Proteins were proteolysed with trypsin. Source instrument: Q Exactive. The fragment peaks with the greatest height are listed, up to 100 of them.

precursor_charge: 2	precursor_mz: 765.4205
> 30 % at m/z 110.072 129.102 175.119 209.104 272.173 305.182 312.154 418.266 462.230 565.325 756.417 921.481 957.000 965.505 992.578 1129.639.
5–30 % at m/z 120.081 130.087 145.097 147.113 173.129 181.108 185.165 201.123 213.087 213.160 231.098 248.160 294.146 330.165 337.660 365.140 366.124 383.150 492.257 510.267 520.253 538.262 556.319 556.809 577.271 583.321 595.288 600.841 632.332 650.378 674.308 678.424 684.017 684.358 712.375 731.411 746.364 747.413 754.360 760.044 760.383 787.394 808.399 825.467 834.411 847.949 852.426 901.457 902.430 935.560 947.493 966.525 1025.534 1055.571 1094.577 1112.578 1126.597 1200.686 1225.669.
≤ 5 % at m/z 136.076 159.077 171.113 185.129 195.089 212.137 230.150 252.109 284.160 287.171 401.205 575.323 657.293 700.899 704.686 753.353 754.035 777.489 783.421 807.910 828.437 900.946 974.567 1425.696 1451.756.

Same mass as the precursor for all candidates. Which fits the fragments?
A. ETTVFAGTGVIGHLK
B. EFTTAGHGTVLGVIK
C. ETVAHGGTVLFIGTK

C fits best. The b and y ions that match come to 4 for A, 2 for B and 24 for C.

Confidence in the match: 99%
Matched peaks: y5 at 565.325, immonium H at 110.072, y10 at 992.578, y3 at 305.182, precursor-18^2 at 756.417, y4 at 418.266, y11 at 1129.639, b3-18 at 312.154, y1-18 at 129.102, b10 at 965.505, int(AH) at 209.104, y1 at 147.113, b11 at 1112.578, immonium F at 120.081, b2-18 at 213.087, y12^2 at 600.841, b5 at 538.262, b3 at 330.165, a5 at 510.267, y2 at 248.160, y9 at 935.560, y1-17 at 130.087, int(AH-28) at 181.108, b2 at 231.098, b9 at 852.426, b9-18 at 834.411, b10-18 at 947.493, y6 at 678.424, int(VL-28) at 185.165, y12 at 1200.686, b11-18 at 1094.577, int(TV) at 201.123, int(TV-28) at 173.129, b5-18 at 520.253, y11-18^2 at 556.319, y13^2 at 650.378, b6 at 595.288, b12 at 1225.669, b6-18 at 577.271, y11-17^2 at 556.809, int(VL) at 213.160, y3-18 at 287.171, int(HG) at 195.089, b8 at 753.353, y7 at 777.489, y2-18 at 230.150, y10-18 at 974.567, y14^2 at 700.899, b4 at 401.205, int(HGG) at 252.109, int(GT) at 159.077, int(VA) at 171.113
Likely interfering peptide: MNHAFIRPGGLAQDLPDGTER (3+), giving y1 at 175.119, b3 at 383.150, y4 at 462.230, y6 at 674.308, y7 at 787.394, y14 at 1425.696